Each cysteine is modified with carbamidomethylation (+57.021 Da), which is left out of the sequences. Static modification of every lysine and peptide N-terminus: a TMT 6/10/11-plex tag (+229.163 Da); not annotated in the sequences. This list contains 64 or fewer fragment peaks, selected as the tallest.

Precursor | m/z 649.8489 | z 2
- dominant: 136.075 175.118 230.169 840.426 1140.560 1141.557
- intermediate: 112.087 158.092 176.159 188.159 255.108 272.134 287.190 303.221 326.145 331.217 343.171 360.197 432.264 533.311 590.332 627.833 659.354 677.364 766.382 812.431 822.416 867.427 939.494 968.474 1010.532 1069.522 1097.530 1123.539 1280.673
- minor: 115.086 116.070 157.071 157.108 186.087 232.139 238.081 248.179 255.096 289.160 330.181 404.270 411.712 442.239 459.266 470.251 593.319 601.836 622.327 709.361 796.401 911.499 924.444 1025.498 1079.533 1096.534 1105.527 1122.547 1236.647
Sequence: TTTGSYVANR, 0.99
Molecular formula: C52[13C]4H92N15[15N]O19 | Theoretical neutral mass: 1297.6829 Da | Precursor mass error: +0.3 ppm | Cleavages seen: 9 of 9 | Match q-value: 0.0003 | From protein: Proteasome subunit beta (NEMVEDRAFT_v1g101124, A7S1L2) | Taxon: Nematostella vectensis | Order not fixed by the main ion series: none
Ions assigned:
- y1, 175.118
- b6, 840.426
- whole tag, 230.169
- Y immonium, 136.075
- b5, 677.364
- y9, 968.474
- b7, 939.494
- b1, 331.217
- y2-17, 272.134
- b8, 1010.532
- y8, 867.427
- a1, 303.221
- y1-17, 158.092
- R-17 immonium, 112.087
- a6, 812.431
- y7, 766.382
- y3-17, 343.171
- b6-18, 822.416
- b5-18, 659.354
- b2, 432.264
- b4, 590.332
- y3, 360.197
- b3, 533.311
- y4, 459.266
- internal AN, 186.087
- y2, 289.160
- a7, 911.499
- a2, 404.270
- y5, 622.327
- y1-18, 157.108
- y6, 709.361
- y4-17, 442.239

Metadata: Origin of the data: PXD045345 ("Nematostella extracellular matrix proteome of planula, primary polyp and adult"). Biological source: Nematostella vectensis. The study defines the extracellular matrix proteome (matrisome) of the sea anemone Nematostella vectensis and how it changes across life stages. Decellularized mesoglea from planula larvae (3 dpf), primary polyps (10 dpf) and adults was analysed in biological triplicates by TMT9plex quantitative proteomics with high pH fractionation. The sample: material: decellularized mesoglea (extracellular matrix). Proteins were cut into peptides with trypsin. The data come from Q Exactive.